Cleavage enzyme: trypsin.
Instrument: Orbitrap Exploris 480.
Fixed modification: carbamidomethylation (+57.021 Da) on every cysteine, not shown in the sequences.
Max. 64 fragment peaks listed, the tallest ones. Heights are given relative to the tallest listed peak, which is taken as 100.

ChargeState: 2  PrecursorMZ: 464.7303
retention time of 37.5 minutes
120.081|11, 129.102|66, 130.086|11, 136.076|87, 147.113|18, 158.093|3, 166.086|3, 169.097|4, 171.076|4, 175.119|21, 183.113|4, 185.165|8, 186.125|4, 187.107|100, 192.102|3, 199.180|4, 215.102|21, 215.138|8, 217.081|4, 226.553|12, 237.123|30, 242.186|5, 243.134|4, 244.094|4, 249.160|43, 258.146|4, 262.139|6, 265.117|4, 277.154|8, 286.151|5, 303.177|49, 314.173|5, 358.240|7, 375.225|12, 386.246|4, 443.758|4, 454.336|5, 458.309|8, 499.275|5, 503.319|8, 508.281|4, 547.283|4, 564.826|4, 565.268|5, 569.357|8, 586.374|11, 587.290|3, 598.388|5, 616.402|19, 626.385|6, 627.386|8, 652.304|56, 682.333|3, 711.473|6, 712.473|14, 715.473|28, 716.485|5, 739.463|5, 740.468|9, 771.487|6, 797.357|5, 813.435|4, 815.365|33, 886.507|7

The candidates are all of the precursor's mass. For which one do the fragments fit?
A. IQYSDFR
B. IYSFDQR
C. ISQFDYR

Choice B, IYSFDQR.

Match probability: 99%
Peak labels:
mz,ion
136.08,imm(Y)
652.30,y5
303.18,y2
249.16,a2
815.37,y6
175.12,y1
120.08,imm(F)
277.15,b2
286.15,y2-NH3
797.36,y6-H2O
565.27,y4
158.09,y1-NH3
Probable second peptide in the scan: DVVLKLDK (2+, m/z 465.29): y1 147.11, b2 215.10, y2 262.14, b3 314.17, y3 375.23, y4 503.32, y5 616.40, y6 715.47